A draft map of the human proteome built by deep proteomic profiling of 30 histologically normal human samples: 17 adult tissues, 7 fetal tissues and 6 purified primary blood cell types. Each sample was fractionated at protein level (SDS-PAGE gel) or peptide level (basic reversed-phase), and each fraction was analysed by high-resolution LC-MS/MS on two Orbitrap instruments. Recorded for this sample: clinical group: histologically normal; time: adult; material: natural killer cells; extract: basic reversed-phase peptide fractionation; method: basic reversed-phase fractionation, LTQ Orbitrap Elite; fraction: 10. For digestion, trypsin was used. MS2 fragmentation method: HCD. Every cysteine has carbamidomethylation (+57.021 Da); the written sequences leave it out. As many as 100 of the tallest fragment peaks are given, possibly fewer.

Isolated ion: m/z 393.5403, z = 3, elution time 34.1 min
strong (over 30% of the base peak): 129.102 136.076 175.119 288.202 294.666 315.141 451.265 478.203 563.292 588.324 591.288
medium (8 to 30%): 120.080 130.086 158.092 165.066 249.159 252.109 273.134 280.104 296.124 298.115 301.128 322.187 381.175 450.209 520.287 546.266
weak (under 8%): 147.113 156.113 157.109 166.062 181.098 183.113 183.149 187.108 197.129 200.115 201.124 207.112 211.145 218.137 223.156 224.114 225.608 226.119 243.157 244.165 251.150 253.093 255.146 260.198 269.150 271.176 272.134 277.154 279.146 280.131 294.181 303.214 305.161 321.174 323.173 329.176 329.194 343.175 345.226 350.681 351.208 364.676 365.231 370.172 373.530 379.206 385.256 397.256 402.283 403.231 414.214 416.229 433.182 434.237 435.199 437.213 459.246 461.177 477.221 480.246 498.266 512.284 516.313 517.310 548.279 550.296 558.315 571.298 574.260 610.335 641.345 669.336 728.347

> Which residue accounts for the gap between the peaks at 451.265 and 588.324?
With a residue mass of 137.059, histidine (H) matches the gap of 137.059.

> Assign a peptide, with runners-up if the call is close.
1. (carb)-RDYLHYIR 99%

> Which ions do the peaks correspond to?
ion	m/z
y_3	451.27
y_1	175.12
b_4	591.29
b_3	478.20
a_4	563.29
imm. Y	136.08
y_2	288.20
y_4	588.32
b_2	315.14
y_4²⁺	294.67
a_3	450.21
int. YL-CO	249.16
y_1-NH3	158.09
int. HY-CO	273.13
b_2-NH3	298.12
int. HY	301.13
y_3-NH3	434.24
b_5²⁺	364.68
b_3-NH3	461.18
int. YL	277.15
b_4-NH3	574.26
int. LH	251.15
y_4-NH3	571.30
y_2-NH3	271.18
b_1	200.12
b_5	728.35
int. LH-CO	223.16
y_5²⁺	351.21
y_1-H2O	157.11
int. YLH	414.21

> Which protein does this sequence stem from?
Small ribosomal subunit protein uS17 (RPS11, P62280), residues 90 to 97.